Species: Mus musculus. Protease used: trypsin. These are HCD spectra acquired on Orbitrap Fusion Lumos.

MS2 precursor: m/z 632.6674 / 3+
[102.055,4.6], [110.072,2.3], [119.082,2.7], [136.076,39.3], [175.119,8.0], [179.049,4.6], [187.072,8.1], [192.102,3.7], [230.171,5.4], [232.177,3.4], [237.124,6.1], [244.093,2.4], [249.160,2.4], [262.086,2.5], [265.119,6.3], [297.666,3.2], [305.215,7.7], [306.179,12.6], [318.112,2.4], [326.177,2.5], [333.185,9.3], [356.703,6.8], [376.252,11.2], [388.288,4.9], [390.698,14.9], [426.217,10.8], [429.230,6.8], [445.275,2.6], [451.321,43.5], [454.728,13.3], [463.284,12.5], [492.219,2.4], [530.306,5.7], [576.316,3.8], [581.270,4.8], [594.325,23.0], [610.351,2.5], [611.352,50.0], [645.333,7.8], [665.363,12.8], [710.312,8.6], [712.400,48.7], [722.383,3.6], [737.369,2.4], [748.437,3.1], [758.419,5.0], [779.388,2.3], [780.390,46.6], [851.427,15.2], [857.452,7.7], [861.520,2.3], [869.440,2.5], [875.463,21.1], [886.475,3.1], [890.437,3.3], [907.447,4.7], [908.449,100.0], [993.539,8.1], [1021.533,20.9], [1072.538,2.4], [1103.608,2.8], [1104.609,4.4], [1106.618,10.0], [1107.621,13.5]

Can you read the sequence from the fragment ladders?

Taking the precursor at m/z 632.6674 with its charge of 3+, we get a neutral mass of 1894.980 Da.

We read the y series from the C-terminus, starting from water plus a proton (19.018):
y1 451.321: +432.303 = K(+304.21)
y2 611.352: +160.031 = C(+57.02)
y3 712.400: +101.048 = T
y4 875.463: +163.063 = Y
From the end of the y ladder to the whole peptide (MH+): 1020.52 = a gap of unknown composition

b series, read from the N-terminus, beginning at a proton (1.007):
b1 376.252: +375.245 = A with the terminal +304.21
b2 463.284: +87.032 = S
b3 594.325: +131.041 = M
b4 665.363: +71.038 = A
b5 780.390: +115.027 = D
b6 851.427: +71.037 = A
b7 908.449: +57.022 = G
b8 1021.533: +113.084 = L/I

The peptide in the match is [TMTpro]-ASMADAGLYTC[Carbamidomethyl]K[TMTpro], at 1894.978 Da by calculation. Note that the steps do not separate L from I.

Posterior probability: 0.99
Fragment assignments: 136.076 Imm-Y; 187.072 internal AD; 237.124 internal YT-CO; 244.093 internal DAG; 262.086 internal TC[Carbamidomethyl]; 265.119 internal YT; 297.666 y(2)-NH3++; 305.215 intact tag; 306.179 y(2)++; 318.112 internal MAD; 356.703 y(3)++; 376.252 b(1); 429.230 y(4)-H2O++; 445.275 b(2)-H2O; 451.321 y(1); 463.284 b(2); 576.316 b(3)-H2O; 594.325 b(3); 611.352 y(2); 665.363 b(4); 712.400 y(3); 780.390 b(5); 851.427 b(6); 857.452 y(4)-H2O; 875.463 y(4); 890.437 b(7)-H2O; 908.449 b(7); 993.539 a(8); 1021.533 b(8)